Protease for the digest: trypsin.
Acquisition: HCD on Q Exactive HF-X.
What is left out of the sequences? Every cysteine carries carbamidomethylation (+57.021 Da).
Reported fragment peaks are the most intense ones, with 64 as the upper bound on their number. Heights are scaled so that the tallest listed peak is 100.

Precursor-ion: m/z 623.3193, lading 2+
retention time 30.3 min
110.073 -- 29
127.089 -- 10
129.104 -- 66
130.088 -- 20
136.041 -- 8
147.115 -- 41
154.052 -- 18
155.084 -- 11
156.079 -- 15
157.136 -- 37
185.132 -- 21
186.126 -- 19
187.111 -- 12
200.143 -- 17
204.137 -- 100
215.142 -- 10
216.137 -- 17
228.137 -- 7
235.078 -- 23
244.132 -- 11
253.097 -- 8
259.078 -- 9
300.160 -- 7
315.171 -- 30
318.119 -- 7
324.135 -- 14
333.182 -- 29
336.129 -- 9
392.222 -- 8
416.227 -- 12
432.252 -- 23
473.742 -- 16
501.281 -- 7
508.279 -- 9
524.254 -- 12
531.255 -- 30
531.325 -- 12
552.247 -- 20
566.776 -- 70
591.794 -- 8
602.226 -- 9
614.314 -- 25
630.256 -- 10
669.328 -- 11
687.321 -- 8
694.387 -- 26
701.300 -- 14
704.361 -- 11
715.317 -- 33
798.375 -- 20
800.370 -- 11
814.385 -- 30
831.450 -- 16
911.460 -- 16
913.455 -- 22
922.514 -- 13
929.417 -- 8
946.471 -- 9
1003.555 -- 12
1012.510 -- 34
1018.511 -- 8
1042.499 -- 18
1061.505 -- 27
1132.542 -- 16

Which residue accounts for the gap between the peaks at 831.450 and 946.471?
Observed difference: 115.021. Matching residue: aspartate (D). Residue mass: 115.027.

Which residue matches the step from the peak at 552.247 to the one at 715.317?
The distance between the peaks is 163.070, which fits the residue mass of tyrosine (Y), 163.063.

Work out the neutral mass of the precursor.
The calculation (m/z − 1.00728) × 2 returns 1244.624 Da.

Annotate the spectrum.
147.115 is y1 +K | 204.137 is y2 +G | 333.182 is y3 +E | 432.252 is y4 +V | 531.325 is y5 +V | 694.387 is y6 +Y | 831.450 is y7 +H | 416.227 is y7^2 | 946.471 is y8 +D | 473.742 is y8^2 | 1061.505 is y9 +D | 531.255 is y9^2 | 1132.542 is y10 +A | 566.776 is y10^2 | 185.132 is b2 +IA | 300.160 is b3 +D | 552.247 is b5 +DH | 715.317 is b6 +Y | 814.385 is b7 +V | 913.455 is b8 +V | 1042.499 is b9 +E | 129.104 is y1-H2O | 130.088 is y1-NH3 | 186.126 is y2-H2O | 187.111 is y2-NH3 | 315.171 is y3-H2O | 157.136 is a2 | 524.254 is a5 | 687.321 is a6 | 614.314 is parent-H2O^2 | 253.097 is internal DH | 110.073 is imm(H)

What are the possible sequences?
1. IADDHYVVEGK	99%